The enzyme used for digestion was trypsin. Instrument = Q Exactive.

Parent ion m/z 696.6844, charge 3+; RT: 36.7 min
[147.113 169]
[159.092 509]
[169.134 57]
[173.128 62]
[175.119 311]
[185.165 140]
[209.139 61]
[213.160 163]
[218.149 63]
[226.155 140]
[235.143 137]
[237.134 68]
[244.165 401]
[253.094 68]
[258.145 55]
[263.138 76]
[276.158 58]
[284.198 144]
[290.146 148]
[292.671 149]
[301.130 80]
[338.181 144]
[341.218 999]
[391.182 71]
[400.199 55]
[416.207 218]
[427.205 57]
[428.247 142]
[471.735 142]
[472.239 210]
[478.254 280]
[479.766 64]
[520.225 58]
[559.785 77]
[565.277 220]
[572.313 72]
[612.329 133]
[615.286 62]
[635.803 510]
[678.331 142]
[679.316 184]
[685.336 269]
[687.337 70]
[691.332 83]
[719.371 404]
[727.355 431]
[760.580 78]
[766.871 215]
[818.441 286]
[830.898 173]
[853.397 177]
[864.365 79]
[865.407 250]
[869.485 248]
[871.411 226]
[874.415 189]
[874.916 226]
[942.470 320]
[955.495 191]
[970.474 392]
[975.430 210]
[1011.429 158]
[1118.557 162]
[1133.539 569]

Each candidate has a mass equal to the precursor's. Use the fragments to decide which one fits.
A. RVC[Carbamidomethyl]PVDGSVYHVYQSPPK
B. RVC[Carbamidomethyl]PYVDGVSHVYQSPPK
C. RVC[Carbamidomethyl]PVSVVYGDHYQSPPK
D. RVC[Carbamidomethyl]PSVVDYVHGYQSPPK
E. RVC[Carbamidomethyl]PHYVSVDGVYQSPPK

Choice A, RVC[Carbamidomethyl]PVDGSVYHVYQSPPK. Count the b and y ions that match: 21 for A, 15 for B, 11 for C, 10 for D and 12 for E.

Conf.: near certain, 99%
Peak labels:
y1 147.113
HV-CO internal 209.139
y2-H2O 226.155
VY-CO internal 235.143
HV internal 237.134
y2 244.165
VY internal 263.138
YH internal 301.130
y3 341.218
VYH internal 400.199
b3 416.207
b8-H2O(2+) 427.205
y4 428.247
y8(2+) 478.254
y9(2+) 559.785
b5 612.329
b11(2+) 635.803
b12(2+) 685.336
y6 719.371
b6 727.355
b13(2+) 766.871
y7 818.441
b14(2+) 830.898
b8-H2O 853.397
b15-H2O(2+) 865.407
b8 871.411
b15(2+) 874.415
b15(2+) M+1 874.916
y8 955.495
b9 970.474
y9 1118.557
b10 1133.539